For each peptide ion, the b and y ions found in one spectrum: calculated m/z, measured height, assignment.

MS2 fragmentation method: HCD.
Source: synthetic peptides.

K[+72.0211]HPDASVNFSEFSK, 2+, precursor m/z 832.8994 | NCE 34
147.113; 0.03 [y1+]
234.145; 0.08 [y2+]
338.182; 1.00 [b2+]
381.213; 0.06 [y3+]
435.235; 0.01 [b3+]
461.225; 0.01 [b8++]
510.256; 0.03 [y4+]
534.759; 0.01 [b9++]
550.262; 0.02 [b4+]
597.288; 0.06 [y5+]
621.299; 0.02 [b5+]
664.312; 0.02 [y12++]
708.331; 0.01 [b6+]
732.841; 0.04 [y13++]
744.356; 0.05 [y6+]
807.400; 0.03 [b7+]
858.399; 0.08 [y7+]
921.442; 0.04 [b8+]
957.468; 0.02 [y8+]
1044.500; 0.02 [y9+]
1068.511; 0.01 [b9+]
1115.537; 0.07 [y10+]
1155.543; 0.02 [b10+]
1230.564; 0.03 [y11+]
1284.585; 0.04 [b11+]
1327.616; 0.55 [y12+]
1431.654; 0.01 [b12+]

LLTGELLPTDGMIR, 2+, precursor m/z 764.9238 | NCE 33
175.119; 0.08 [y1+]
227.175; 0.16 [b2+]
288.203; 0.01 [y2+]
328.223; 0.04 [b3+]
385.245; 0.02 [b4+]
395.200; 0.02 [y7++]
476.265; 0.30 [y4+]
514.287; 0.12 [b5+]
591.292; 0.03 [y5+]
627.371; 0.06 [b6+]
692.340; 0.02 [y6+]
740.455; 0.01 [b7+]
789.392; 1.00 [y7+]
902.476; 0.28 [y8+]
1015.560; 0.21 [y9+]
1144.603; 0.05 [y10+]
1201.625; 0.15 [y11+]
1302.672; 0.21 [y12+]

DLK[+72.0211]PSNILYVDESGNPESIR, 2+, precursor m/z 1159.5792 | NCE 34
175.119; 0.34 [y1+]
229.118; 0.17 [b2+]
288.203; 0.08 [y2+]
375.235; 0.23 [y3+]
429.234; 0.67 [b3+]
601.330; 0.52 [y5+]
715.373; 0.06 [y6+]
772.395; 0.20 [y7+]
840.446; 0.13 [b7+]
859.418; 0.35 [b15++]
859.427; 0.35 [y8+]
988.469; 0.64 [y9+]
1103.496; 0.81 [y10+]
1202.565; 0.68 [y11+]
1365.628; 1.00 [y12+]
1478.712; 0.95 [y13+]
1591.796; 0.16 [y14+]
1705.839; 0.06 [y15+]
1889.924; 0.55 [y17+]

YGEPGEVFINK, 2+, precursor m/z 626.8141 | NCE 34
147.113; 0.15 [y1+]
221.092; 0.89 [b2+]
261.156; 0.34 [y2+]
350.135; 0.22 [b3+]
374.240; 0.18 [y3+]
447.187; 0.01 [b4+]
452.250; 0.50 [y8++]
521.308; 0.35 [y4+]
620.377; 0.18 [y5+]
633.251; 0.02 [b6+]
732.320; 0.01 [b7+]
749.419; 0.12 [y6+]
806.441; 0.32 [y7+]
879.388; 0.01 [b8+]
903.493; 1.00 [y8+]
1032.536; 0.03 [y9+]
1089.557; 0.13 [y10+]

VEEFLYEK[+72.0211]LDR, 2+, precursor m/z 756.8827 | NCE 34
175.119; 0.41 [y1+]
229.118; 0.63 [b2+]
290.146; 0.10 [y2+]
358.161; 0.31 [b3+]
403.230; 0.10 [y3+]
448.230; 0.02 [y6++]
505.229; 0.06 [b4+]
603.346; 0.24 [y4+]
618.313; 0.01 [b5+]
732.389; 0.33 [y5+]
895.452; 1.00 [y6+]
1008.536; 0.59 [y7+]
1155.604; 0.38 [y8+]
1284.647; 0.38 [y9+]
1413.690; 0.07 [y10+]